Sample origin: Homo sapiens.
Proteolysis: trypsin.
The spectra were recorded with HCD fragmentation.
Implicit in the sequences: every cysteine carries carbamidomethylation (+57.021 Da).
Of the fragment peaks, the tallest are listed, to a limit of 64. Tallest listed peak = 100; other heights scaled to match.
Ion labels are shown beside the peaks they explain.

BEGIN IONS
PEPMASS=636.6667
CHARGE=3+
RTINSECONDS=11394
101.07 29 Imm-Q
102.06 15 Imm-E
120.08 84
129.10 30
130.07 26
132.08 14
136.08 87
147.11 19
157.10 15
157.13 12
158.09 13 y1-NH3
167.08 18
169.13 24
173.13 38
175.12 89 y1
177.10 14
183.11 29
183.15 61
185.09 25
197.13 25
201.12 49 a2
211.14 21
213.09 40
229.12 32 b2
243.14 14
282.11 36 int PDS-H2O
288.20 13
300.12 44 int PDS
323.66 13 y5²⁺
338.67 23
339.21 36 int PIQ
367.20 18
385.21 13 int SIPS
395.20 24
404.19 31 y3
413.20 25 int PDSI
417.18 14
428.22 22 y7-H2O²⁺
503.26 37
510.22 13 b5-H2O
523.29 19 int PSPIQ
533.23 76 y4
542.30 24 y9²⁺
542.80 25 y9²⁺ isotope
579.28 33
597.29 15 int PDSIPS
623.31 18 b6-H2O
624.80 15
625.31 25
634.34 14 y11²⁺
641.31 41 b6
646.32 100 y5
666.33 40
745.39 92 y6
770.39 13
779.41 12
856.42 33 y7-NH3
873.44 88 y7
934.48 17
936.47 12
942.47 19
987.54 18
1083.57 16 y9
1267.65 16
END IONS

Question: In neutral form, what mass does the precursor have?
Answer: Evaluating 3 × (m/z − 1.00728) gives 1906.978 Da.

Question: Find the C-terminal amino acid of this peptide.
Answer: R, arginine.

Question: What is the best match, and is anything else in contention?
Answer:
- LDPDSIPSPIQVIENDR, 99%

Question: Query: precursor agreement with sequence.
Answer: Since the calculated m/z is 636.6618, the error works out to +7.7 ppm.

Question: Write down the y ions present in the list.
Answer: y1, y3, y4, y5, y6, y7, y9 and y11.

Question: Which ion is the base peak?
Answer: Ion y5 is the peak at m/z 646.32: the last 5 residues (IENDR), charge 1+.